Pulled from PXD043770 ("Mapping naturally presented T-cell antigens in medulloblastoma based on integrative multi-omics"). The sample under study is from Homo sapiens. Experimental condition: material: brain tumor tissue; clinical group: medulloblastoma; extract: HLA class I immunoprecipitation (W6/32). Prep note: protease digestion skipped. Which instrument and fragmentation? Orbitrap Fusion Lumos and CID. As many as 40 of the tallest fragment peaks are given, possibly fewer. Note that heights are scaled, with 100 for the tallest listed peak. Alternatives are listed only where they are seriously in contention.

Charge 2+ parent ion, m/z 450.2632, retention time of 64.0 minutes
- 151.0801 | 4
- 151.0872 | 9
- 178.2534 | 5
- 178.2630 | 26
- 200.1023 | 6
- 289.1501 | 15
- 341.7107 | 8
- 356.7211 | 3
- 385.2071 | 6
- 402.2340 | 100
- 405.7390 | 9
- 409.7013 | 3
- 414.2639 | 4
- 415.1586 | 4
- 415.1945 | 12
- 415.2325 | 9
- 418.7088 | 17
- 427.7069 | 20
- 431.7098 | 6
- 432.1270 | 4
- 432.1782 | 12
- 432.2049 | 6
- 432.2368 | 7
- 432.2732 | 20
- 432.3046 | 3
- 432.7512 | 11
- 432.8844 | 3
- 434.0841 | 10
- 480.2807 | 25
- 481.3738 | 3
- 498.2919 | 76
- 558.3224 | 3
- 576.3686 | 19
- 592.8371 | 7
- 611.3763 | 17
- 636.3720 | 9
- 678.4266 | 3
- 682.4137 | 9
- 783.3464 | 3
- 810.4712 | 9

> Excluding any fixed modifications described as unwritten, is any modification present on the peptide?
The answer is no.

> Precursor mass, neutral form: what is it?
Neutral mass = 2 × (m/z − 1.00728) = 898.512 Da.

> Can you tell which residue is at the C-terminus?
Alanine, A.

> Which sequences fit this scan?
1) EVIGVLAQA (very high, 99%)

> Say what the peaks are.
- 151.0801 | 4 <unassigned>
- 151.0872 | 9 <unassigned>
- 178.2534 | 5 <unassigned>
- 178.2630 | 26 <unassigned>
- 200.1023 | 6 <y2-H2O+>
- 289.1501 | 15 <y3+>
- 341.7107 | 8 <unassigned>
- 356.7211 | 3 <unassigned>
- 385.2071 | 6 <y4-NH3+>
- 402.2340 | 100 <y4+>
- 405.7390 | 9 <unassigned>
- 409.7013 | 3 <unassigned>
- 414.2639 | 4 <unassigned>
- 415.1586 | 4 <unassigned>
- 415.1945 | 12 <unassigned>
- 415.2325 | 9 <unassigned>
- 418.7088 | 17 <unassigned>
- 427.7069 | 20 <unassigned>
- 431.7098 | 6 <unassigned>
- 432.1270 | 4 <unassigned>
- 432.1782 | 12 <unassigned>
- 432.2049 | 6 <unassigned>
- 432.2368 | 7 <unassigned>
- 432.2732 | 20 <unassigned>
- 432.3046 | 3 <unassigned>
- 432.7512 | 11 <unassigned>
- 432.8844 | 3 <unassigned>
- 434.0841 | 10 <unassigned>
- 480.2807 | 25 <b5-H2O+>
- 481.3738 | 3 <unassigned>
- 498.2919 | 76 <b5+>
- 558.3224 | 3 <y6+>
- 576.3686 | 19 <unassigned>
- 592.8371 | 7 <unassigned>
- 611.3763 | 17 <b6+>
- 636.3720 | 9 <unassigned>
- 678.4266 | 3 <unassigned>
- 682.4137 | 9 <b7+>
- 783.3464 | 3 <unassigned>
- 810.4712 | 9 <b8+>

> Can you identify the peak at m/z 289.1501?
Identity of m/z 289.1501: y3+ - the last 3 residues (AQA), charge 1+.

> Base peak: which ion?
The ion y4+ gives the peak at m/z 402.2340; it corresponds to the last 4 residues (LAQA), charge 1+.